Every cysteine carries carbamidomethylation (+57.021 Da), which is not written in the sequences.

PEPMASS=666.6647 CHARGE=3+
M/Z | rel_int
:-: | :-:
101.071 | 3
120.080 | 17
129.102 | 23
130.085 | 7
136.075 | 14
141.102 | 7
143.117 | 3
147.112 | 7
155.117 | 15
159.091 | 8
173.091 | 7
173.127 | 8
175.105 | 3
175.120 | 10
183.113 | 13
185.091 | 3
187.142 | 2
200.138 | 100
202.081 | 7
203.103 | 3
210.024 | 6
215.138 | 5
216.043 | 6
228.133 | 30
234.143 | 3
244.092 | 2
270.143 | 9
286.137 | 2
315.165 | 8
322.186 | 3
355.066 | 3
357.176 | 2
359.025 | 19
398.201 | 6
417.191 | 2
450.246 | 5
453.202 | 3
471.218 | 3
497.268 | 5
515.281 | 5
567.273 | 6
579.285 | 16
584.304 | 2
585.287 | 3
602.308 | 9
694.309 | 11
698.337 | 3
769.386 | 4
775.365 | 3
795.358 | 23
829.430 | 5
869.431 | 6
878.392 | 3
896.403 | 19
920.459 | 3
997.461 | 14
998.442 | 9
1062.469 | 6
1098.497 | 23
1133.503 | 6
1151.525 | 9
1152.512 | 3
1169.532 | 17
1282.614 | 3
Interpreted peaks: 175.12 is y1 +R, 322.19 is y2 +F, 450.25 is y3 +Q, 579.29 is y4 +E, 694.31 is y5 +D, 795.36 is y6 +T, 896.40 is y7 +T, 997.46 is y8 +T, 1098.50 is y9 +T, 1169.53 is y10 +A, 1282.61 is y11 +I, 228.13 is b2 +NI, 315.17 is b3 +S, 515.28 is b5 +TV, 602.31 is b6 +S, 829.43 is b8 +NI, 878.39 is y7-18, 1151.53 is y10-18, 1152.51 is y10-17, 398.20 is b4-18, 497.27 is b5-18, 584.30 is b6-18, 585.29 is b6-17, 698.34 is b7-18, 200.14 is a2, 173.09 is int(AT), 175.11 is int(TT-28), 185.09 is int(TT-18), 202.08 is int(SN), 203.10 is int(TT), 101.07 is imm. Q, 120.08 is imm. F
Shortlist:
  NISTVSNIATTTTDEQFR [0.99]
Monoisotopic mass: 1996.9702 Da; Mass error: +1.1 ppm; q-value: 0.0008; Protein: Casein kinase I (cak1-1, Q556Y4); Residues: 354-371; Species: Dictyostelium discoideum; Order not shown by the fragments: N1-I2, T4-V5

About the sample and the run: Species in the dataset: Dictyostelium discoideum and Salmonella enterica subsp. enterica serovar Typhimurium str. 14028S. Experimental condition: fraction: gel slice 5. Digestion of the proteins employed trypsin. Spectra from Q Exactive, fragmentation method HCD.